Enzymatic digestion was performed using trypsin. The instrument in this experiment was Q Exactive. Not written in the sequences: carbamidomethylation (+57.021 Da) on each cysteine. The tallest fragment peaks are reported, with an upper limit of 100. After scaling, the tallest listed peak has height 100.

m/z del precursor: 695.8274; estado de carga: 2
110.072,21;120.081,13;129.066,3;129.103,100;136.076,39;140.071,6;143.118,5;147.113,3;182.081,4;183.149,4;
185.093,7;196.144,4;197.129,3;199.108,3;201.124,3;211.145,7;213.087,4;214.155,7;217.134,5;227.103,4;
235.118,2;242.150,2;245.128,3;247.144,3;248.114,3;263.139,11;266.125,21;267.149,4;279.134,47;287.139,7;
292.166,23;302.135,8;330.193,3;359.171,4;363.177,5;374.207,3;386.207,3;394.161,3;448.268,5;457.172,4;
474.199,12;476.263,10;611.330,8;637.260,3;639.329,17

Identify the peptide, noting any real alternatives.
AGHPLYPFNDPY [99%]

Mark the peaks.
  182.081 y1
  279.134 y2
  394.161 y3
  129.066 b2
  266.125 b3
  363.177 b4
  476.263 b5
  639.329 b6
  637.260 y5-H2O
  248.114 b3-H2O
  448.268 a5
  611.330 a6
  183.149 internal PL-CO
  185.093 internal DP-CO
  211.145 internal PL
  213.087 internal DP
  217.134 internal PF-CO
  235.118 internal HP
  245.128 internal PF
  359.171 internal PFN
  374.207 internal PLY
  474.199 internal PFND
  110.072 Imm-H
  120.081 Imm-F
  136.076 Imm-Y